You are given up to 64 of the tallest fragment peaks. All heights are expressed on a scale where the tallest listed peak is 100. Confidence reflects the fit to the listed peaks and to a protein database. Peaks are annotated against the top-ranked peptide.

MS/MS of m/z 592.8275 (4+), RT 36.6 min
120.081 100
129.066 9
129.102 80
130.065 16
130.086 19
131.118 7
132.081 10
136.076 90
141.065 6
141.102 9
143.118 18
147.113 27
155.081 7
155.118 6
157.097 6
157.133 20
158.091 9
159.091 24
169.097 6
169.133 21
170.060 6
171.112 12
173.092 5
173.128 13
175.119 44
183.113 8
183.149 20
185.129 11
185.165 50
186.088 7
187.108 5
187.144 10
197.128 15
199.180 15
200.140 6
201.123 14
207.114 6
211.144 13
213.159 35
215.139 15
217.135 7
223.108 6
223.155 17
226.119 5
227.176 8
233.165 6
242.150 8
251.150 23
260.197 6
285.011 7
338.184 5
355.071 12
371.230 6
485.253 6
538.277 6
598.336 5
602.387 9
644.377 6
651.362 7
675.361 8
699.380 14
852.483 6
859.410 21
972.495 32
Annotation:
m/z 120.081: F immonium
m/z 129.102: y1-H2O
m/z 130.086: y1-NH3
m/z 136.076: Y immonium
m/z 147.113: y1
m/z 223.155: a2
m/z 251.150: b2
m/z 260.197: y2
m/z 371.230: y3-NH3
m/z 538.277: internal-PGFHV
m/z 602.387: y5
m/z 651.362: internal-PGFHVL
m/z 852.483: y7
Assignment: HLPGFHVLPIYGGQSYTIQLK (prob. 90%)
Modifications: none
Elemental formula: C113H170N28O28
Calculated monoisotopic mass: 2367.2739 Da
Mass error: +2.9 ppm
Bonds covered: 5 of 20
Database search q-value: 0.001
Precursor neutral mass: 2367.281 Da
Residues whose order the peaks leave open: H1-L2, P3-Q14, S15-Y16, T17-Q19

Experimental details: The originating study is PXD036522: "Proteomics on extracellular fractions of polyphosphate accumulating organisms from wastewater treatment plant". The sample: organism: polyphosphate accumulating organism enrichment (Ca. Accumulibacter, Dechloromonas); material: extracellular polymeric substances of enrichment biomass; treatment: 13C-acetate labelling; medium: mineral medium with acetate and yeast extract; setting: anaerobic-aerobic sequencing batch reactor, end of aerobic phase; extract: alkaline EPS extraction (0.1 M NaOH, 80 °C). Proteins were cut into peptides with trypsin. Instrument used: Q Exactive. Fragmentation used: HCD.